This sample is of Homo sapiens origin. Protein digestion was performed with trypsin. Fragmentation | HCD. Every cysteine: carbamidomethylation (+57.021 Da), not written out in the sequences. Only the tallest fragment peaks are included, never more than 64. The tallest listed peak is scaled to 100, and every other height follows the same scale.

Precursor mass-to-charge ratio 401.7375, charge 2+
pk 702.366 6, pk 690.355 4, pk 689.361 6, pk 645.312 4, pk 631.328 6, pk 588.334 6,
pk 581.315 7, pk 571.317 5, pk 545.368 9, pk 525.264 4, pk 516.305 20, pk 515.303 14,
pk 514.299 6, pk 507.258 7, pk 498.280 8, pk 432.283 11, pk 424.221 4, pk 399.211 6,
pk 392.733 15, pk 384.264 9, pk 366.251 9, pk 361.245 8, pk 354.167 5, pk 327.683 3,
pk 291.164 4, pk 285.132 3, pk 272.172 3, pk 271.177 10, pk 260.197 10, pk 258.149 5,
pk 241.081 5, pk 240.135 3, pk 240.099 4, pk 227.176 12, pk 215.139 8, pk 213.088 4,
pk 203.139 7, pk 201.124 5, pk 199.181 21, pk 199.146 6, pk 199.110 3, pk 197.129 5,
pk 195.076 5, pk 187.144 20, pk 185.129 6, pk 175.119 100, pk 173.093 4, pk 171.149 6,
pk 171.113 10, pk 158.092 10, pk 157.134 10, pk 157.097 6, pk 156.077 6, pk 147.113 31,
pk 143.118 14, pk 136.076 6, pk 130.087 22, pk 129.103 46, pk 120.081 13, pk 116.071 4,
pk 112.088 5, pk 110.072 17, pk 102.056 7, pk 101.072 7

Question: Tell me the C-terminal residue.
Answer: K (lysine).

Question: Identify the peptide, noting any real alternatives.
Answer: QELATLK (99%)

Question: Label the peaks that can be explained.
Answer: 147.113 y1, 260.197 y2, 361.245 y3, 432.283 y4, 545.368 y5, 129.103 y1-H2O, 130.087 y1-NH3, 240.099 b2-H2O, 241.081 b2-NH3, 354.167 b3-NH3, 424.221 b4-H2O, 525.264 b5-H2O, 101.072 a1, 392.733 p-H2O^2, 102.056 imm E

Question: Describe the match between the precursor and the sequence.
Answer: The calculated m/z equals 401.7371; accordingly, the error equals +1.0 ppm.

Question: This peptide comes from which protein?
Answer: General vesicular transport factor p115 (USO1, O60763), residues 792 to 798.

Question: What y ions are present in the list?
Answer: y1, y2, y3, y4 and y5.

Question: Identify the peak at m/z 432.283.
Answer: Peak at m/z 432.283, assigned y4: the last 4 residues (ATLK), charge 1+.